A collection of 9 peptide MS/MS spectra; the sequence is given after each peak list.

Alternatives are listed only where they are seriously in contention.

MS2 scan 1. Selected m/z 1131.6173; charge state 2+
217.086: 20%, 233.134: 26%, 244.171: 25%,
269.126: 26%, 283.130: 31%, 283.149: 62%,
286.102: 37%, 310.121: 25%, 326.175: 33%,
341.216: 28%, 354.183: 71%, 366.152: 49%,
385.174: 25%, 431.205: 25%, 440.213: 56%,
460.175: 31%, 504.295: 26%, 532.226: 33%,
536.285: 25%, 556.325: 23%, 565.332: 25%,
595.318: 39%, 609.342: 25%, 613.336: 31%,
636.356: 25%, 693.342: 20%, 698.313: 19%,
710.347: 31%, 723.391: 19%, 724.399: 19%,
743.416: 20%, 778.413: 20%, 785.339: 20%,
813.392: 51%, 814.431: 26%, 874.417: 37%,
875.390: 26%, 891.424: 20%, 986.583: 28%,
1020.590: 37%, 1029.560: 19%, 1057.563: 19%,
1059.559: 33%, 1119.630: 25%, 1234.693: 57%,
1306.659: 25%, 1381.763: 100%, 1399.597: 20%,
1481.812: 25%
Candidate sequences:
* DIPGQASLVFDVALLDLHNPK (prob. 90%)
PTMs: none; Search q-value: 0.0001; Order not shown by the fragments: D1-P3, G4-V9, D11-V12, A13-L15, D16-N19, P20-K21
Fragment assignments: 244.17 = y2 | 723.39 = y6 | 1020.59 = y9 | 1234.69 = y11 | 1381.76 = y12 | 326.18 = b3 | 609.34 = y11-NH3²⁺

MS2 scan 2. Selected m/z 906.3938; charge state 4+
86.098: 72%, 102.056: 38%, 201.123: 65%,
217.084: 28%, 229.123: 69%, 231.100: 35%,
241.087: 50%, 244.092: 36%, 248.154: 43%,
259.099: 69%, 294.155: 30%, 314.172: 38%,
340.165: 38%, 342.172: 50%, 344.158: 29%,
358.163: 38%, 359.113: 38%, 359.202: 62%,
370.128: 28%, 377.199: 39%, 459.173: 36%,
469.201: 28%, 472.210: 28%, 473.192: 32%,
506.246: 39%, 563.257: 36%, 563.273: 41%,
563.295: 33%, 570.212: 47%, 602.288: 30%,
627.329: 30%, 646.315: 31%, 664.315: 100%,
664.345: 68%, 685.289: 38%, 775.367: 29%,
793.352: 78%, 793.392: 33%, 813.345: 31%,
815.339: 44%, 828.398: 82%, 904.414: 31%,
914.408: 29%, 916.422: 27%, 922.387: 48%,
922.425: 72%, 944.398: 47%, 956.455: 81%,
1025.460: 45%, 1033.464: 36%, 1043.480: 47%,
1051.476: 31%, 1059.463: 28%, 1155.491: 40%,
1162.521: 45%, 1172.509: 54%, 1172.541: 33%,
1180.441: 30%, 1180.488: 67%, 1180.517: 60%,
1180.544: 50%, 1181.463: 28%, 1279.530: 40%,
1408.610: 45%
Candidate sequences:
* (ac)-ADIDNKEQSELDQDLDDVEEVEEEETGEETK (prob. 85%)
* something unlisted (prob. 15%)
PTMs: acetylation on the N-terminus; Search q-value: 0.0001; Order not shown by the fragments: A1-I3, D4-S9, L11-E19, E29-K31
Fragment assignments: 377.20 = y3 | 506.25 = y4 | 563.27 = y5 | 664.32 = y6 | 793.35 = y7 | 922.39 = y8 | 1180.49 = y10 | 1279.53 = y11 | 1408.61 = y12 | 342.17 = b3 | 1043.48 = b9 | 1172.51 = b10 | 646.32 = y6-H2O | 1025.46 = b9-H2O | 1155.49 = b10-NH3 | 813.35 = b14-H2O²⁺ | 314.17 = a3 | 358.16 = ELD internal | 459.17 = DLDD internal | 473.19 = DVEE internal | 86.10 = imm. L/I | 102.06 = imm. E

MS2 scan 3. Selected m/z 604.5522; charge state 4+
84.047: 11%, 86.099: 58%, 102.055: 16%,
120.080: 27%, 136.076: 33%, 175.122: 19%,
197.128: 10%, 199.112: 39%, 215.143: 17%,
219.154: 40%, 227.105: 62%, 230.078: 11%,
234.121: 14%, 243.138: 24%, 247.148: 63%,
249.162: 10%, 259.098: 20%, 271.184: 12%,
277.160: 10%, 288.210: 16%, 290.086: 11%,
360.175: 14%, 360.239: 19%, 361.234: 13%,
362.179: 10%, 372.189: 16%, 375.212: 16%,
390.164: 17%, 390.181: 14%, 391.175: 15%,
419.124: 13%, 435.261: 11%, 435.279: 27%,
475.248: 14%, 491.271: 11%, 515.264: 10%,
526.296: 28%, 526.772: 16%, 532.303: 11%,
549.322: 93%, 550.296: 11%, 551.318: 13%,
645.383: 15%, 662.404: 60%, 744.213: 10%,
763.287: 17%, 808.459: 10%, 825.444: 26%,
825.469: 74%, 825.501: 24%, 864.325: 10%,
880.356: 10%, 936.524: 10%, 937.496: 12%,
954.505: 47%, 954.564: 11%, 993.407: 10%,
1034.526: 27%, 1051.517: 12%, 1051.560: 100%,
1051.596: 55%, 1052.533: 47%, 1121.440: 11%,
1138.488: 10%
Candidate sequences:
* VFIMDNC(cam)EELIPEYLNFIR (prob. 99%)
PTMs: carbamidomethylation on C7; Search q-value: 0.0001; Order not shown by the fragments: V1-F2, I3-M4, D5-C7, E8-I11
Fragment assignments: 175.12 = y1 | 288.21 = y2 | 435.28 = y3 | 549.32 = y4 | 662.40 = y5 | 825.47 = y6 | 954.51 = y7 | 1051.56 = y8 | 526.30 = y8²⁺ | 247.15 = b2 | 491.27 = b4 | 880.36 = b7 | 271.18 = y2-NH3 | 532.30 = y4-NH3 | 645.38 = y5-NH3 | 937.50 = y7-NH3 | 1034.53 = y8-NH3 | 1121.44 = b9-NH3 | 219.15 = a2 | 227.11 = PE internal | 230.08 = DN internal | 243.14 = EL internal | 419.12 = C(cam)EE internal | 86.10 = imm. L/I | 102.06 = imm. E | 120.08 = imm. F | 136.08 = imm. Y

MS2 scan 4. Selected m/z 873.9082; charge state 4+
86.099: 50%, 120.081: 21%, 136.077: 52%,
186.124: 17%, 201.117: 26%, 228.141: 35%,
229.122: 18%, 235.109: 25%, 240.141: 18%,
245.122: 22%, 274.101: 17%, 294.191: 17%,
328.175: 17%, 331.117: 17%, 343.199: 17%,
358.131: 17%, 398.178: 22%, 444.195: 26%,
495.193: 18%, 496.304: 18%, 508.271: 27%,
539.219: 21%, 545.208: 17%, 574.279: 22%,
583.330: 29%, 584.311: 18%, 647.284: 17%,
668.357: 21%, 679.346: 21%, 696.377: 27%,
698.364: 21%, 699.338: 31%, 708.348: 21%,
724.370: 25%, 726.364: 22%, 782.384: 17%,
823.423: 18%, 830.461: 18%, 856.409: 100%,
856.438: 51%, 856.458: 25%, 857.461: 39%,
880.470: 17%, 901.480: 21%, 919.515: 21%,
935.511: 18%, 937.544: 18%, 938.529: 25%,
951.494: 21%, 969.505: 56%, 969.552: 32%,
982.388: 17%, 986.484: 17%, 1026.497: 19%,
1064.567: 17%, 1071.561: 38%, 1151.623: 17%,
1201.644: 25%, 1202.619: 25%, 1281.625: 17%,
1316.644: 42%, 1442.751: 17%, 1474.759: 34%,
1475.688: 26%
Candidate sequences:
* YAYLNVVGMVGSIDNDFC(cam)GTDMTIGTDSALHR (prob. 90%)
PTMs: carbamidomethylation on C18; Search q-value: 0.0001; Order not shown by the fragments: Y1-A2, L4-V6, M9-T20, D21-T23, G25-T26, A29-R32
Fragment assignments: 496.30 = y4 | 583.33 = y5 | 698.36 = y6 | 856.44 = y8 | 969.51 = y9 | 1316.64 = y12 | 235.11 = b2 | 398.18 = b3 | 724.37 = b6 | 823.42 = b7 | 880.47 = b8 | 240.14 = y4-NH3²⁺ | 782.38 = y7-NH3 | 951.49 = y9-H2O | 696.38 = a6 | 86.10 = imm. L/I | 120.08 = imm. F | 136.08 = imm. Y

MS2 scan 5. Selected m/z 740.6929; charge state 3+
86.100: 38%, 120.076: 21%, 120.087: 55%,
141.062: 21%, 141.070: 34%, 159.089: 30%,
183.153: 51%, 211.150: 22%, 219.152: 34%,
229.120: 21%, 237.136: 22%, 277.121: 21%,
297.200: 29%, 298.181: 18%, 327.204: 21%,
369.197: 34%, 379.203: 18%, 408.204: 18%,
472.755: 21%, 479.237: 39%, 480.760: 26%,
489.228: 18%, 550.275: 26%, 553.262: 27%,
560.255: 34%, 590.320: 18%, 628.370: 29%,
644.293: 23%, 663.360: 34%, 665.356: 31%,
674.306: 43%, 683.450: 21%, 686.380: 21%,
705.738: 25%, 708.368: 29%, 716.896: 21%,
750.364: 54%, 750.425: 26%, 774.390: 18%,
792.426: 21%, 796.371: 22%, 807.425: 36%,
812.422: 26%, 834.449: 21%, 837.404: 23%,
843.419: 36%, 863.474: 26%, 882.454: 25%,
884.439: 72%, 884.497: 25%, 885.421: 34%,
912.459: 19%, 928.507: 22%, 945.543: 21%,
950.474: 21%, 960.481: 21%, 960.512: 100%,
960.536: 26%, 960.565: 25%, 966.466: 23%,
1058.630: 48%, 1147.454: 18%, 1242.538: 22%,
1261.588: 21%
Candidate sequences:
* GQGTC(cam)FYFGELPLSLAAC(cam)TK (prob. 90%)
PTMs: carbamidomethylation on C5 and carbamidomethylation on C18; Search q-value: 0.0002; Order not shown by the fragments: G1-E10, L13-S14, A17-K20
Fragment assignments: 479.24 = y4 | 550.28 = y5 | 663.36 = y6 | 863.47 = y8 | 960.51 = y9 | 480.76 = y9²⁺ | 1147.45 = b10 | 1242.54 = b11-H2O | 86.10 = imm. L/I

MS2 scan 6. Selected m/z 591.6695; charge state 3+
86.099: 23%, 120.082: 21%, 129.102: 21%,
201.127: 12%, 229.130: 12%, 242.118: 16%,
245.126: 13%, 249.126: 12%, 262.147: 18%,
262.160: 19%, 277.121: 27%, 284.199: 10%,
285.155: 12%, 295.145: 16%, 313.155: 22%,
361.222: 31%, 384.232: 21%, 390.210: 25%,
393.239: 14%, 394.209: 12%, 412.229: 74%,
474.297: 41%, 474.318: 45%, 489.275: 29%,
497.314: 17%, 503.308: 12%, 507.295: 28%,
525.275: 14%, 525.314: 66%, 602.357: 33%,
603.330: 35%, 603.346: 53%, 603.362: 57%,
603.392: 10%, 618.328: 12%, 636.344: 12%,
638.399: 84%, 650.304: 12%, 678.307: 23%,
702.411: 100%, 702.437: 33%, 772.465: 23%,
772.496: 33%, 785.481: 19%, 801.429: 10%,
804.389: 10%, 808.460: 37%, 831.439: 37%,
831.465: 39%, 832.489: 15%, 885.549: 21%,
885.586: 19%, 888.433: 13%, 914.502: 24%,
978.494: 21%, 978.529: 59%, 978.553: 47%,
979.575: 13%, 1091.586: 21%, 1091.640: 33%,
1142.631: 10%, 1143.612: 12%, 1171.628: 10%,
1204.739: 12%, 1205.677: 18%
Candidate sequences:
* GVPGSAVLLFEVELVSR as its M+1 isotope (prob. 90%)
PTMs: none; Order not shown by the fragments: G1-V2, P3-L9, S16-R17
Fragment assignments: 262.15 = y2 | 361.22 = y3 | 474.30 = y4 | 603.35 = y5 | 702.41 = y6 | 831.47 = y7 | 978.53 = y8 | 808.46 = y15²⁺ | 245.13 = y2-NH3 | 129.10 = a2 | 284.20 = AVL internal | 489.28 = LFEV internal | 86.10 = imm. L/I | 120.08 = imm. F

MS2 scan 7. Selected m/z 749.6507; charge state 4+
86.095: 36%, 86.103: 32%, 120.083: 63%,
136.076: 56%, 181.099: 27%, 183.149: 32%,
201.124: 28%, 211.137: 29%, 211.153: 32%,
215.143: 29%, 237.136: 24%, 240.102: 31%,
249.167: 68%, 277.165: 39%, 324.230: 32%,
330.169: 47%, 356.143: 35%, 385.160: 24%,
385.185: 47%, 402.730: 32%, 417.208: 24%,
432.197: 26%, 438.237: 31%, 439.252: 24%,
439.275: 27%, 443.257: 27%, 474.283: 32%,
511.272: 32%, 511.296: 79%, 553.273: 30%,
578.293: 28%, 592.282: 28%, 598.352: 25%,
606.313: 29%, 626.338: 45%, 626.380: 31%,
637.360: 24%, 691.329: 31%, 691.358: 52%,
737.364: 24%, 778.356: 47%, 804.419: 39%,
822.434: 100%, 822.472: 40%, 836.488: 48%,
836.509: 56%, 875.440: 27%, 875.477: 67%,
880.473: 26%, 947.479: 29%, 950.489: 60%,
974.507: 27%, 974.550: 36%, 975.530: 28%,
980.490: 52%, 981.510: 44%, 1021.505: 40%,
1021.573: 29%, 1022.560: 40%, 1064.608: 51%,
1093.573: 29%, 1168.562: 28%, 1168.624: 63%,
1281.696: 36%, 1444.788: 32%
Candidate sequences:
* KIPDATPLLDASSLEYLFAQGQYDLVK (prob. 90%)
PTMs: none; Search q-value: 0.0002; Order not shown by the fragments: K1-L8, L9-D10, A11-Y16, L17-F18, G21-Q22, D24-K27
Fragment assignments: 474.28 = y4 | 637.36 = y5 | 822.43 = y7 | 950.49 = y8 | 511.27 = y9²⁺ | 1281.70 = y11 | 836.49 = b8 | 1064.61 = b10 | 804.42 = y7-H2O | 324.23 = PLL internal | 330.17 = SLE internal | 385.19 = AQGQ internal | 86.10 = imm. L/I | 120.08 = imm. F | 136.08 = imm. Y

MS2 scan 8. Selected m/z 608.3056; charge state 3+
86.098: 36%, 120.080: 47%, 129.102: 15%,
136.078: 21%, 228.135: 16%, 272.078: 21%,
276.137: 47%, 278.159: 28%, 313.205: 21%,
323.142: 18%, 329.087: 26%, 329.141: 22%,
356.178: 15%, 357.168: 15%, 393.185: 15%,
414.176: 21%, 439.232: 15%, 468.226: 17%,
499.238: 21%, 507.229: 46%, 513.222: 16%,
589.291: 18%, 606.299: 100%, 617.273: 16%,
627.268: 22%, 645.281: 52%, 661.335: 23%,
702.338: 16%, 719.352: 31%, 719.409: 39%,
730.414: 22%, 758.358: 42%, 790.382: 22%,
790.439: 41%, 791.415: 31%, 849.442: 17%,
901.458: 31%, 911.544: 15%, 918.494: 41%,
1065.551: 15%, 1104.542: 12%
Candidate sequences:
* EC(cam)GALGGLFQAIVNDMK (prob. 90%)
PTMs: carbamidomethylation on C2; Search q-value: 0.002; Order not shown by the fragments: E1-L8, F9-I12, M16-K17
Fragment assignments: 278.16 = y2 | 393.19 = y3 | 507.23 = y4 | 606.30 = y5 | 1065.55 = y9 | 758.36 = b8 | 129.10 = y1-H2O | 901.46 = y8-NH3 | 513.22 = b5-H2O | 627.27 = b7-H2O | 228.14 = LGG internal | 86.10 = imm. L/I | 120.08 = imm. F

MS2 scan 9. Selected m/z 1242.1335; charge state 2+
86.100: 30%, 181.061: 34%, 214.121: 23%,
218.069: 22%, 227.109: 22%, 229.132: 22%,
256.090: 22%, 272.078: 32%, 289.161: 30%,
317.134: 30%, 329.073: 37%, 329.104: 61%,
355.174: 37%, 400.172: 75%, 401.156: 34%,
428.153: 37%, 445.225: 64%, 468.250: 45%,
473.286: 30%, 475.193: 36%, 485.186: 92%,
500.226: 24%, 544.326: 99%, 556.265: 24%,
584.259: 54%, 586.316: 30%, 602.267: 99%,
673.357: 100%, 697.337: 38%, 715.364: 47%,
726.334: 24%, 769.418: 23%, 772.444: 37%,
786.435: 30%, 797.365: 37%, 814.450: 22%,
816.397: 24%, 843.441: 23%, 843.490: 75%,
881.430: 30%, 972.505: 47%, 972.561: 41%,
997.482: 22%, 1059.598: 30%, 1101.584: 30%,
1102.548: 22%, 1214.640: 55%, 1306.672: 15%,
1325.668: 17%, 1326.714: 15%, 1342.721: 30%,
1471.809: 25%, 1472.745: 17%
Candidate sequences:
* EC(cam)GVGVIVTPEQIEEAVEAAINR (prob. 90%)
PTMs: carbamidomethylation on C2; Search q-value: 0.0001; Order not shown by the fragments: E1-V6, I7-E11, I13-E14, A20-I21, N22-R23
Fragment assignments: 289.16 = y2 | 473.29 = y4 | 544.33 = y5 | 673.36 = y6 | 772.44 = y7 | 843.49 = y8 | 972.51 = y9 | 1214.64 = y11 | 1342.72 = y12 | 602.27 = b6 | 1325.67 = y12-NH3 | 428.15 = b4-H2O | 485.19 = b5-H2O | 584.26 = b6-H2O | 697.34 = b7-H2O | 214.12 = GVG internal | 468.25 = PEQI internal | 726.33 = PEQIEE internal

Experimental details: Source species: Homo sapiens. Proteins were subjected to digestion with trypsin. The instrument in this experiment was TripleTOF 5600.